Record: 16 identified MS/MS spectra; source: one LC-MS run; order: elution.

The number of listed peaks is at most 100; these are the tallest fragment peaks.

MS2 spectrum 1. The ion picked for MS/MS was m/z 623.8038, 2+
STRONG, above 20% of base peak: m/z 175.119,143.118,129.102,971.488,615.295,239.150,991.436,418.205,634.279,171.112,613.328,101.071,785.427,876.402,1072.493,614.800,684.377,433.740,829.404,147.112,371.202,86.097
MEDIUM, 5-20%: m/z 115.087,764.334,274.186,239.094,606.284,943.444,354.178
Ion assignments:
175.12	y1
418.21	y3
634.28	y5
876.40	y7
991.44	y8
371.20	b3
613.33	b5
829.40	b7
943.44	b8
1072.49	b9
239.15	b2-NH3
354.18	b3-NH3
614.80	p-H2O++
615.30	p-NH3++
86.10	immonium L/I
Match: VRDLESENER - 99%

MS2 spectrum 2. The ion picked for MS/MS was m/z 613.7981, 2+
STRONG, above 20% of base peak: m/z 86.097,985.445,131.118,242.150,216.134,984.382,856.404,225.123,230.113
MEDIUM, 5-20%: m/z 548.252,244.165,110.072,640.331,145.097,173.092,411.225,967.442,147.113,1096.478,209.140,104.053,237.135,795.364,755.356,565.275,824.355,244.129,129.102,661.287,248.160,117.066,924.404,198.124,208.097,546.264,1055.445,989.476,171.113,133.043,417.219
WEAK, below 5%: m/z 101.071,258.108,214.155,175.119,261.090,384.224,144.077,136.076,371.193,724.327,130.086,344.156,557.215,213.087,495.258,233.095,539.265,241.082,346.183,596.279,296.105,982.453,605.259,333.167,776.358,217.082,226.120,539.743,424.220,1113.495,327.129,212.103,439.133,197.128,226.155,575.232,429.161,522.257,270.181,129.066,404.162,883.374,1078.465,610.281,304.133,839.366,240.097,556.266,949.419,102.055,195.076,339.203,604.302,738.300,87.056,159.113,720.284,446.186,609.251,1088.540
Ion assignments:
147.11	y1
248.16	y2
411.23	y3
640.33	y5
755.36	y6
856.40	y7
985.45	y8
1113.50	y9
242.15	b2
371.19	b3
129.10	y1-H2O
130.09	y1-NH3
522.26	y4-NH3
967.44	y8-H2O
1096.48	y9-NH3
548.25	y9-H2O++
225.12	b2-NH3
214.16	a2
212.10	internal TQ-H2O
217.08	internal TD
230.11	internal TQ
240.10	internal QE-H2O
258.11	internal QE
446.19	internal TDTQ
86.10	immonium L/I
101.07	immonium Q
102.06	immonium E
136.08	immonium Y
Match: LQETDTQYTK - 99%

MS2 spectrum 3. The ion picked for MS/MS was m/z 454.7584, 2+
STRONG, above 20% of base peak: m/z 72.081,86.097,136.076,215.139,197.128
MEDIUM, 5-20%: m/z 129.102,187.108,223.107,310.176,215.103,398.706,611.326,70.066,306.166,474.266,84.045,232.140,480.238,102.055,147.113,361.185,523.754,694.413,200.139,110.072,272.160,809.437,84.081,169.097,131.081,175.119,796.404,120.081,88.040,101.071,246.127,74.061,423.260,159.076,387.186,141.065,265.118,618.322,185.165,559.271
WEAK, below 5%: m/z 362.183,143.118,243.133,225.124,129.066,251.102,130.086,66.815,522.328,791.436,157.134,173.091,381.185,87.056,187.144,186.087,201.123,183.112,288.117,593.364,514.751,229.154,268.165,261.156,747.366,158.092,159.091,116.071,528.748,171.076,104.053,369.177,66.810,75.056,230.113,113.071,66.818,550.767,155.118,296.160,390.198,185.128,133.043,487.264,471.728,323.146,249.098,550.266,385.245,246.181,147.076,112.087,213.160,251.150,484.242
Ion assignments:
147.11	y1
310.18	y2
423.26	y3
522.33	y4
593.36	y5
694.41	y6
809.44	y7
215.10	b2
387.19	b4
129.10	y1-H2O
130.09	y1-NH3
791.44	y7-H2O
369.18	b4-H2O
187.11	a2
173.09	internal TA
185.17	internal VI-CO
213.16	internal VI
272.16	internal TAV
288.12	internal DTA
385.25	internal TAVI
72.08	immonium V
74.06	immonium T
84.08	immonium K-NH3
86.10	immonium L/I
88.04	immonium D
136.08	immonium Y
Match: VDTAVIYK - 99%
Likely interfering peptide: ELASYGQHLEGR, 3+, precursor 453.89. Ions: y1 175.12, y2 232.14, b2 243.13, y3 361.19, y4 474.27, y5 611.33, y7 796.40

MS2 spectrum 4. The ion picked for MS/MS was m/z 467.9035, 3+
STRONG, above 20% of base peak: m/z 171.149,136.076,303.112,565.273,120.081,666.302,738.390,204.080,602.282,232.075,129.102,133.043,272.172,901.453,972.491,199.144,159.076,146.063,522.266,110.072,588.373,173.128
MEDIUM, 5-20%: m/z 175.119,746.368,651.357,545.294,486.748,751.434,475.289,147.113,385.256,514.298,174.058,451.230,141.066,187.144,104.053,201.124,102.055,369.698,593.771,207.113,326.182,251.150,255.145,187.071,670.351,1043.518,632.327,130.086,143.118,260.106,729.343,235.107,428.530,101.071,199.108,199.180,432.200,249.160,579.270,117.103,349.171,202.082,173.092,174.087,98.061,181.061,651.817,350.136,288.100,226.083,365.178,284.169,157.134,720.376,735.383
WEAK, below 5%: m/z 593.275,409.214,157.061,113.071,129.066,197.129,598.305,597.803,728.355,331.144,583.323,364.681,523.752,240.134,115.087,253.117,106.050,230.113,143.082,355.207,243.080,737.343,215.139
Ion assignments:
175.12	y1
272.17	y2
385.26	y3
514.30	y4
651.36	y5
326.18	y5++
738.39	y6
369.70	y6++
901.45	y7
451.23	y7++
972.49	y8
486.75	y8++
1043.52	y9
522.27	y9++
602.28	y10++
651.82	y11++
199.14	b2
255.15	y2-NH3
720.38	y6-H2O
593.28	y10-H2O++
593.77	y10-NH3++
171.15	a2
303.11	internal C(cam)AA
331.14	internal VC(cam)A
102.06	immonium E
110.07	immonium H
133.04	immonium C(cam)
136.08	immonium Y
Match: VVC(cam)AAYSHELPR - 99%
Likely interfering peptide: LHAENPASFC(cam)PR, 3+, precursor 466.89. Ions: b2 251.15, y3 432.20, b5 565.27, y4 579.27, y5 666.30, y6 737.34

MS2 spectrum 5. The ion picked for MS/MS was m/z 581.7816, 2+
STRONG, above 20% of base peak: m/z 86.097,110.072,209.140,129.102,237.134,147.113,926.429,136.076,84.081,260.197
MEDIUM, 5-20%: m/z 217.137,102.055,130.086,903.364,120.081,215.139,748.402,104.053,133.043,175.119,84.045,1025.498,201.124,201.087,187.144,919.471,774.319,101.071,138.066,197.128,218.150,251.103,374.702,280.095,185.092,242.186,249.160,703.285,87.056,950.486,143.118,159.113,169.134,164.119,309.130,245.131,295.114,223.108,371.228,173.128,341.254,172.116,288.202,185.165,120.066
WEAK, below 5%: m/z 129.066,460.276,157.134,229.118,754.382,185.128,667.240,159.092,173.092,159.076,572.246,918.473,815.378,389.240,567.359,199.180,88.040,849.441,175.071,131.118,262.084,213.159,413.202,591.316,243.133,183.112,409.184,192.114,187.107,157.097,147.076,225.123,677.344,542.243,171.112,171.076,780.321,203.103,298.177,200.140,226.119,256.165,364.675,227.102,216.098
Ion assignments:
147.11	y1
260.20	y2
389.24	y3
460.28	y4
591.32	y5
754.38	y6
926.43	y8
1025.50	y9
237.13	b2
409.18	b4
572.25	b5
703.29	b6
774.32	b7
903.36	b8
129.10	y1-H2O
130.09	y1-NH3
242.19	y2-H2O
371.23	y3-H2O
209.14	a2
157.10	internal VG
173.09	internal AE-CO
201.09	internal AE
215.14	internal EL-CO
225.12	internal EL-H2O
243.13	internal EL
84.05	immonium E-H2O
84.08	immonium K-NH3
86.10	immonium L/I
88.04	immonium D
102.06	immonium E
104.05	immonium M
110.07	immonium H
136.08	immonium Y
Match: HVGDYMAELK - 99%

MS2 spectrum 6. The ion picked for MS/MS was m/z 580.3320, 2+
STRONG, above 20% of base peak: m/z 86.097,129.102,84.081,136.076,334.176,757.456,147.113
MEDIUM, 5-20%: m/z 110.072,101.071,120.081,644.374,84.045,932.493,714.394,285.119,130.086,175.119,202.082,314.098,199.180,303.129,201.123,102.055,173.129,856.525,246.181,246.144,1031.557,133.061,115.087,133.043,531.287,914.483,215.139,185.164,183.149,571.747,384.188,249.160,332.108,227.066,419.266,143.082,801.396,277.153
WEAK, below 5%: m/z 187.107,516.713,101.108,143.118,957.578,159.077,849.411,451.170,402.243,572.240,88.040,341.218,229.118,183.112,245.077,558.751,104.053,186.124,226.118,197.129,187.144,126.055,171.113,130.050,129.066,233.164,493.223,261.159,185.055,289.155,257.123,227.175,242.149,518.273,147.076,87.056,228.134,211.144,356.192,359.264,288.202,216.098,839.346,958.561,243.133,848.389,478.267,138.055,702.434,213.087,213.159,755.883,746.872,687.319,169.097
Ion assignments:
147.11	y1
246.18	y2
359.26	y3
702.43	y6
932.49	y8
1031.56	y9
801.40	b7
914.48	b8
129.10	y1-H2O
130.09	y1-NH3
211.14	b2-NH3
277.15	b5-H2O++
101.11	a1
84.05	immonium E-H2O
84.08	immonium K-NH3
86.10	immonium L/I
88.04	immonium D
102.06	immonium E
Match: KVDDLTEIVK - 99%

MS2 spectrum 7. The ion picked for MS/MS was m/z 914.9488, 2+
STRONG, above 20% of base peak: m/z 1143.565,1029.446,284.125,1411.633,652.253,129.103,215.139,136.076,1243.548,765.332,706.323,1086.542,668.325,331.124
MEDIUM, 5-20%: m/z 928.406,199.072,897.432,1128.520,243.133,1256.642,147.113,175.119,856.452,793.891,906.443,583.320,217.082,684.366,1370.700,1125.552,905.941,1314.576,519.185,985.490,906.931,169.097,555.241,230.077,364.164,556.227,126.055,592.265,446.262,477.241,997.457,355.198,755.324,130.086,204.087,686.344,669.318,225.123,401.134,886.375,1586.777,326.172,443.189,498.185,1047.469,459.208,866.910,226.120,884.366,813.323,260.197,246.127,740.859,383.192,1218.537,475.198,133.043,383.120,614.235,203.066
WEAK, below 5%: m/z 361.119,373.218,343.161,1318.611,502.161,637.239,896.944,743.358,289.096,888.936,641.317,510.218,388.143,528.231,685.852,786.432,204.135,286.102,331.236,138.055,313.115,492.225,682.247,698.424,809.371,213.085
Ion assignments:
147.11	y1
260.20	y2
331.24	y3
446.26	y4
583.32	y5
684.37	y6
856.45	y8
985.49	y9
1086.54	y10
1143.57	y11
1256.64	y12
1370.70	y13
685.85	y13++
1586.78	y15
793.89	y15++
243.13	b2
459.21	b4
686.34	b6
743.36	b7
129.10	y1-H2O
130.09	y1-NH3
1125.55	y11-H2O
225.12	b2-H2O
326.17	b3-H2O
555.24	b5-H2O
556.23	b5-NH3
668.33	b6-H2O
669.32	b6-NH3
1128.52	b11-NH3
215.14	a2
905.94	p-H2O++
906.44	p-NH3++
313.12	internal TDN-H2O
331.12	internal TDN
343.16	internal DNL
Match: ELTDNLGTETATHDALK - 99%

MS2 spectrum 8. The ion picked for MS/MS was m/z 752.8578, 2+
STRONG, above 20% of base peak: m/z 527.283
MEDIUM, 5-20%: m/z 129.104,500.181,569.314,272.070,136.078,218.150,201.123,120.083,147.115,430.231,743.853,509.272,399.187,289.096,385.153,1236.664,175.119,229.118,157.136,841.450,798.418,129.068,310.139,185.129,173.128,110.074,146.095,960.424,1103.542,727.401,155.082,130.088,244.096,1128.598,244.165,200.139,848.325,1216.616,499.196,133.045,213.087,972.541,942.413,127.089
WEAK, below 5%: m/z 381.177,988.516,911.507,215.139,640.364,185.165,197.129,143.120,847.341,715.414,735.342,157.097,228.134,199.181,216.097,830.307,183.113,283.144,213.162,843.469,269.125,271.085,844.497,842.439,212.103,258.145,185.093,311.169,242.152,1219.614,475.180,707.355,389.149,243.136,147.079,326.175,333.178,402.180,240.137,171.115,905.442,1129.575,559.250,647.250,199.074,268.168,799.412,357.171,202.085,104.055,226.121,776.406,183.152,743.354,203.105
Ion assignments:
147.12	y1
218.15	y2
333.18	y3
430.23	y4
527.28	y5
640.36	y6
727.40	y7
841.45	y8
988.52	y9
1103.54	y10
1216.62	y11
289.10	b2
402.18	b3
129.10	y1-H2O
130.09	y1-NH3
200.14	y2-H2O
201.12	y2-NH3
509.27	y5-H2O
271.09	b2-H2O
272.07	b2-NH3
385.15	b3-NH3
499.20	b4-H2O
500.18	b4-NH3
647.25	b5-NH3
847.34	b7-H2O
848.33	b7-NH3
960.42	b8-H2O
743.85	p-H2O++
185.09	internal PD-CO
202.09	internal NS
213.09	internal PD
229.12	internal LD
310.14	internal PPD
381.18	internal PPDA
389.15	internal C(cam)LD
120.08	immonium F
Match: QC(cam)LDFNSLPPDAK - 95%

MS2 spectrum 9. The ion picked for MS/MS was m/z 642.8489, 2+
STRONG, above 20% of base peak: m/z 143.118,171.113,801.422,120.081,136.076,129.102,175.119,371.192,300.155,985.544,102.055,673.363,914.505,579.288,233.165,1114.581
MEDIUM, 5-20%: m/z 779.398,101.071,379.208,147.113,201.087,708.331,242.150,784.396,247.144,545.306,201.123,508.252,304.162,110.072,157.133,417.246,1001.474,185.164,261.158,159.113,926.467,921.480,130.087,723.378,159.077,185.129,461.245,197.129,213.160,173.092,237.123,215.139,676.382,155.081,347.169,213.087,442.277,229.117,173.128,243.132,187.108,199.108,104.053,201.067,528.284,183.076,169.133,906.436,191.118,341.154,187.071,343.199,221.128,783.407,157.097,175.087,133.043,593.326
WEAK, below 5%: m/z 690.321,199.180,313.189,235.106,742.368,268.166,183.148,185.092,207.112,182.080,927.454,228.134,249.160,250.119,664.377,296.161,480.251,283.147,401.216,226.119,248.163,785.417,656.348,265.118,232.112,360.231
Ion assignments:
175.12	y1
304.16	y2
417.25	y3
545.31	y4
673.36	y5
801.42	y6
401.22	y6++
914.51	y7
985.54	y8
1114.58	y9
171.11	b2
300.16	b3
371.19	b4
783.41	y6-H2O
784.40	y6-NH3
143.12	a2
343.20	a4
157.13	internal AI-CO
173.09	internal EA-CO
183.08	internal EA-H2O
185.13	internal AI
201.09	internal EA
215.14	internal IE-CO
242.15	internal IQ
243.13	internal IE
313.19	internal AIQ
101.07	immonium Q
102.06	immonium E
Match: GIEAIQQQLER - 99%

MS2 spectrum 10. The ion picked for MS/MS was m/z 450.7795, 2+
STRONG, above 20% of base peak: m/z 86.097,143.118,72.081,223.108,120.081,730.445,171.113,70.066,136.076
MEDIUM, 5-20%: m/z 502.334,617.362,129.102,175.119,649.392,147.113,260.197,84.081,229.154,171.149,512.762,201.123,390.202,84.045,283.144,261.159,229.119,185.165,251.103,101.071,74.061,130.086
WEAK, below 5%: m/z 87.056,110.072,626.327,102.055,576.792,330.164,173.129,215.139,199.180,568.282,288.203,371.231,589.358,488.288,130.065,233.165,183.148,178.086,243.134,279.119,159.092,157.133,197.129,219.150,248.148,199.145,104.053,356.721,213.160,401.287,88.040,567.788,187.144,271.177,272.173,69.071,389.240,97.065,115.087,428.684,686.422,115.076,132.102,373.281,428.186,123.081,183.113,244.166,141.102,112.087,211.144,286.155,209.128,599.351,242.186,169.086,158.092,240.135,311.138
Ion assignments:
175.12	y1
288.20	y2
401.29	y3
502.33	y4
617.36	y5
730.45	y6
171.11	b2
158.09	y1-NH3
271.18	y2-NH3
599.35	y5-H2O
356.72	y6-H2O++
143.12	a2
185.17	internal VL-CO
187.14	internal TI-CO
197.13	internal TI-H2O
201.12	internal LD-CO
213.16	internal VL
215.14	internal TI
229.12	internal LD
330.16	internal LDT
72.08	immonium V
74.06	immonium T
86.10	immonium L/I
88.04	immonium D
112.09	immonium R-NH3
Match: AVLDTILR - 99%

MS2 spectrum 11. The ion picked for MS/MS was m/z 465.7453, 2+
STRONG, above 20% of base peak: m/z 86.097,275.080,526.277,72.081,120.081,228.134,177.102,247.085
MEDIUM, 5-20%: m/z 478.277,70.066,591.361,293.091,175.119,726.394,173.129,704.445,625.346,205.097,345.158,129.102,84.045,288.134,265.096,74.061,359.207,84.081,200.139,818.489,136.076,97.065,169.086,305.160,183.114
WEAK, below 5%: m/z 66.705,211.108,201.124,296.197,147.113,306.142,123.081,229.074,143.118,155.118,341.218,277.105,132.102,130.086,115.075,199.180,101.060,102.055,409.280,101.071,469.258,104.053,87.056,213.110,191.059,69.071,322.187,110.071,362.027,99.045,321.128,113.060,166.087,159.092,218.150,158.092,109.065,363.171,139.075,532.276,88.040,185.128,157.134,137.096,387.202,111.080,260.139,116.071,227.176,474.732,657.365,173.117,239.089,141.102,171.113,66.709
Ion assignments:
175.12	y1
322.19	y2
469.26	y3
526.28	y4
625.35	y5
726.39	y6
205.10	b2
306.14	b3
158.09	y1-NH3
305.16	y2-NH3
288.13	b3-H2O
387.20	b4-H2O
177.10	a2
72.08	immonium V
74.06	immonium T
120.08	immonium F
Match: GFTVGFFR - 99%

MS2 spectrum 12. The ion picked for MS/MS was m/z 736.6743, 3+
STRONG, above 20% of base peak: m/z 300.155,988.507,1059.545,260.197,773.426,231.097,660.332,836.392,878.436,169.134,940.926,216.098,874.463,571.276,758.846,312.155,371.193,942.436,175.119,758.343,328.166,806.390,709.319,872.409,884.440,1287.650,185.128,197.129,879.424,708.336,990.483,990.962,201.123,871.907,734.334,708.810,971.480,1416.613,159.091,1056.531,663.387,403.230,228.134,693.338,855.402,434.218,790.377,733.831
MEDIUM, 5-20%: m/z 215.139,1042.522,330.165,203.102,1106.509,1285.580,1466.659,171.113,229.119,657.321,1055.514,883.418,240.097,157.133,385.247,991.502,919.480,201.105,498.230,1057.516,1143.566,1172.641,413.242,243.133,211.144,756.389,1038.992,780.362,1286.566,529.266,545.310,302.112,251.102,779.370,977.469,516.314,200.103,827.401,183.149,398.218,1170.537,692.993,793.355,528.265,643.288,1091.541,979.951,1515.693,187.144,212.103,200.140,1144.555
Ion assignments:
260.20	y2
806.39	y7
919.48	y8
1056.53	y9
1143.57	y10
1466.66	y12
733.83	y12++
790.38	y13++
883.42	y14++
940.93	y15++
1038.99	y17++
692.99	y17+++
328.17	b3
758.85	b12++
201.11	a2
159.09	immonium W
734.33	y12++ isotope
Match: MPVDWIC(cam)YSHINTESDIK - 99%
Likely interfering peptide: IADLANTIDELQR, 2+, precursor 736.39. Ions: y1 175.12, b2 185.13, b3 300.16, b4 413.24, y5 660.33, y7 874.46, y8 988.51, y9 1059.55, y11 1287.65

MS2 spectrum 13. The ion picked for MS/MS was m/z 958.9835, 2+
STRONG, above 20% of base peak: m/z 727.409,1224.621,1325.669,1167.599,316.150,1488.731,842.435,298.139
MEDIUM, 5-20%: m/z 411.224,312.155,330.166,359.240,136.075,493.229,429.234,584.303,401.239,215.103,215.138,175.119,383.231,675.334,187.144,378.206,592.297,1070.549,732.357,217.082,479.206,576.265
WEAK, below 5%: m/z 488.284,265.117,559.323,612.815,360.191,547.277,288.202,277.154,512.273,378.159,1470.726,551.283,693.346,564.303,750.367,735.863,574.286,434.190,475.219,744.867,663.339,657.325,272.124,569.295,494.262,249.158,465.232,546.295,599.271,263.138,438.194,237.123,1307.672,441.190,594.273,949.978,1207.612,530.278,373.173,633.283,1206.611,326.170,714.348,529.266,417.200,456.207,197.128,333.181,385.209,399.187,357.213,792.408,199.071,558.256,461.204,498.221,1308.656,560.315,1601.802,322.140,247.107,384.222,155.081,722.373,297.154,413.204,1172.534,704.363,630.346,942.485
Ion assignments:
175.12	y1
288.20	y2
359.24	y3
488.28	y4
559.32	y5
727.41	y7
842.44	y8
1070.55	y10
1167.60	y11
584.30	y11++
1224.62	y12
612.82	y12++
1325.67	y13
663.34	y13++
1488.73	y14
744.87	y14++
1601.80	y15
215.10	b2
316.15	b3
429.23	b4
592.30	b5
693.35	b6
750.37	b7
1206.61	y12-H2O
1470.73	y14-H2O
735.86	y14-H2O++
792.41	y15-H2O++
298.14	b3-H2O
411.22	b4-H2O
574.29	b5-H2O
675.33	b6-H2O
732.36	b7-H2O
942.49	b9-H2O
401.24	a4
564.30	a5
722.37	a7
949.98	p-H2O++
155.08	internal GP
187.14	internal TL-CO
197.13	internal TL-H2O
199.07	internal DT-H2O
215.14	internal TL
217.08	internal DT
237.12	internal YT-CO
247.11	internal YT-H2O
249.16	internal LY-CO
265.12	internal YT
272.12	internal AAE
277.15	internal LY
312.16	internal DTL-H2O
322.14	internal YTG
326.17	internal PLD
330.17	internal DTL
385.21	internal AEAI
493.23	internal DTLY
136.08	immonium Y
1207.61	y12-H2O isotope
Match: VDTLYTGPLDDPAAEAIR - 99%

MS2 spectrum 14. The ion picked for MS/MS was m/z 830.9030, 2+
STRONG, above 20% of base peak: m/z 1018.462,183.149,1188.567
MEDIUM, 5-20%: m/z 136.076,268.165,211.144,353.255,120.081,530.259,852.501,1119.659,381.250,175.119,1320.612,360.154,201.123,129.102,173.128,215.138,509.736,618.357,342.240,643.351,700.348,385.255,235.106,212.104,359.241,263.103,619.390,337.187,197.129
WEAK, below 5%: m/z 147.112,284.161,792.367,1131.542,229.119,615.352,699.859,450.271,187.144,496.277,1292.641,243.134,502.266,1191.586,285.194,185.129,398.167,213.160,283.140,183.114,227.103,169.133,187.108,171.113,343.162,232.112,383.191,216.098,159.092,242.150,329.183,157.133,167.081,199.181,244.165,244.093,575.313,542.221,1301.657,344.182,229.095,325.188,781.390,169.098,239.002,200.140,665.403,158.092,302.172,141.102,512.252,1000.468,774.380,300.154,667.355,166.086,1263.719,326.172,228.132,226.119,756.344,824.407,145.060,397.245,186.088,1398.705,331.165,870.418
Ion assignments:
175.12	y1
359.24	y3
575.31	y5
792.37	y7
1018.46	y9
509.74	y9++
1131.54	y10
1188.57	y11
1301.66	y12
1398.71	y13
699.86	y13++
263.10	b2
360.15	b3
530.26	b5
643.35	b6
158.09	y1-NH3
512.25	b5-H2O
235.11	a2
502.27	a5
615.35	a6
268.17	internal PIG
300.15	internal DAL
381.25	internal PIGI
120.08	immonium F
Match: DFPIGIPEC(cam)GTDALR - 99%

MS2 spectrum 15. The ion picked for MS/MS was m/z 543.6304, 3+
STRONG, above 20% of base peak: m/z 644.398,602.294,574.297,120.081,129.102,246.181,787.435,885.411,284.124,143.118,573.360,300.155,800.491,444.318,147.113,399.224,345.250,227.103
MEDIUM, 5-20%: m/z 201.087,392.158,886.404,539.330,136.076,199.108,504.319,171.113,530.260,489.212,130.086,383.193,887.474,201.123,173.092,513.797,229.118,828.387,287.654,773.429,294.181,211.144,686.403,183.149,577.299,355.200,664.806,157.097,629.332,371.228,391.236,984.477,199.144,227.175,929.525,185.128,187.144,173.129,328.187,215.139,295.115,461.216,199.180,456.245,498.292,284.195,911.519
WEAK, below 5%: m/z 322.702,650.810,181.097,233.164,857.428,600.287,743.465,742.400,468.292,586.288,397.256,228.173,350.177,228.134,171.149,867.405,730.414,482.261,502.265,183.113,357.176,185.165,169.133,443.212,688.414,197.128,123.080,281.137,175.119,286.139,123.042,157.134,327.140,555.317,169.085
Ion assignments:
147.11	y1
397.26	y3
468.29	y4
539.33	y5
686.40	y6
773.43	y7
887.47	y8
197.13	b2
383.19	b4
482.26	b5
629.33	b6
129.10	y1-H2O
130.09	y1-NH3
169.13	a2
355.20	a4
120.08	immonium F
Match: VPADVFINSFAAHLK - 90%

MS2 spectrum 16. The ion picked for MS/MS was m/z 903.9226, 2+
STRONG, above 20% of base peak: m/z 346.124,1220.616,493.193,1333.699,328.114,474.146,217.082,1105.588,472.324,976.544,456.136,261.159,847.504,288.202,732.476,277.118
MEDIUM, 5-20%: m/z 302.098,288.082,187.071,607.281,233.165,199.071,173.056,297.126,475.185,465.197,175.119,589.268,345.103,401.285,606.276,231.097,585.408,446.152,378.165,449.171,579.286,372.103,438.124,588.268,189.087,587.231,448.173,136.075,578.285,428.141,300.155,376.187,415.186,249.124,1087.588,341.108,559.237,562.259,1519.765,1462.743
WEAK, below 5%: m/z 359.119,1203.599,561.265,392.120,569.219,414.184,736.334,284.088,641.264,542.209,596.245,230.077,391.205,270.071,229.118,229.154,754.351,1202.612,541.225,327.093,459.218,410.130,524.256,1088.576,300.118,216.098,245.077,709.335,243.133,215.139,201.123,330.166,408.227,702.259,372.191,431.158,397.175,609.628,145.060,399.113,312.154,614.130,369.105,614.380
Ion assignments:
175.12	y1
288.20	y2
401.29	y3
472.32	y4
585.41	y5
732.48	y6
847.50	y7
976.54	y8
1105.59	y9
1220.62	y10
1333.70	y11
1462.74	y12
1519.77	y13
173.06	b2
288.08	b3
345.10	b4
474.15	b5
587.23	b6
702.26	b7
1202.61	y10-H2O
1203.60	y10-NH3
270.07	b3-H2O
327.09	b4-H2O
456.14	b5-H2O
569.22	b6-H2O
145.06	a2
446.15	a5
559.24	a6
187.07	internal GE
201.12	internal ID-CO
215.14	internal EI-CO
217.08	internal DE-CO
229.12	internal ID
230.08	internal GDG
233.17	internal FI-CO
243.13	internal EI
245.08	internal DE
261.16	internal FI
284.09	internal DGE-H2O
300.16	internal GEI
302.10	internal DGE
359.12	internal GDGE
376.19	internal DFI
Match: DGDGEIDEEDFIAILR - 99%

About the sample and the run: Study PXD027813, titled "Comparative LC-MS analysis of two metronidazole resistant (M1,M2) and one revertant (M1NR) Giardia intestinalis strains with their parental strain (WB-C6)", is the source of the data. Sample species: Giardia lamblia ATCC 50803. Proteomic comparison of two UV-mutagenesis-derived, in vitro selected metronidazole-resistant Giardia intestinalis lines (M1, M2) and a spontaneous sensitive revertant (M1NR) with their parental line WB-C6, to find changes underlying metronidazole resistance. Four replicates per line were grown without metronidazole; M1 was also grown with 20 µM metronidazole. Proteins were digested with trypsin. MS instrument: Q Exactive Plus | fragmentation: HCD.